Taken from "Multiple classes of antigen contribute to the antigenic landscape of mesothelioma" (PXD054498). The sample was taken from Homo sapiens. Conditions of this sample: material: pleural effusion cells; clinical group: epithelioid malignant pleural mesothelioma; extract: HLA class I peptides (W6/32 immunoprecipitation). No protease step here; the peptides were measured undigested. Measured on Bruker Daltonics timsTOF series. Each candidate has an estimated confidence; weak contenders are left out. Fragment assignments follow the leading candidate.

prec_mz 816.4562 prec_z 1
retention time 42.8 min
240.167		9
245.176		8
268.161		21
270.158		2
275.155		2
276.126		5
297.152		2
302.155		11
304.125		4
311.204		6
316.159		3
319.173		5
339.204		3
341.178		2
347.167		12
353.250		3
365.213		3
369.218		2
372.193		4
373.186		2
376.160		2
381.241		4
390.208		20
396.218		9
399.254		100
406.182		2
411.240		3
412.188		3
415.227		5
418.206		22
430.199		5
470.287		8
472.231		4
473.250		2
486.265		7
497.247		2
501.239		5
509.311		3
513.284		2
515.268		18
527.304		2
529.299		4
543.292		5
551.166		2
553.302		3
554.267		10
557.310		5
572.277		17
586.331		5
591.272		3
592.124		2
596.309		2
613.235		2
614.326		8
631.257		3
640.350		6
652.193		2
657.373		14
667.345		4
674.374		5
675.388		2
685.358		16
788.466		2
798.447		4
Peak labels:
| m/z | ion |
|---|---|
| 245.176 | y2 +II |
| 399.254 | y4 +PG |
| 470.287 | y5 +A |
| 527.304 | y6 +G |
| 674.374 | y7 +F |
| 347.167 | b4 |
| 418.206 | b5 +A |
| 515.268 | b6 +P |
| 572.277 | b7 +G |
| 685.358 | b8 +I |
| 381.241 | y4-H2O |
| 497.247 | b6-H2O |
| 554.267 | b7-H2O |
| 667.345 | b8-H2O |
| 319.173 | a4 |
| 390.208 | a5 |
| 657.373 | a8 |
| 798.447 | precursor-H2O |
| 268.161 | internal PGI |
| 276.126 | internal AFG |
| 339.204 | internal APGI |
| 373.186 | internal FGAP |
| 675.388 | y7 M+1 |
Peptide: AAFGAPGII
How sure: 99%
Not ruled out: nothing close
Intensity explained: 66% | Cleavages seen: 7 of 8 | Precursor neutral mass: 815.449 Da | Order not fixed by the main ion series: none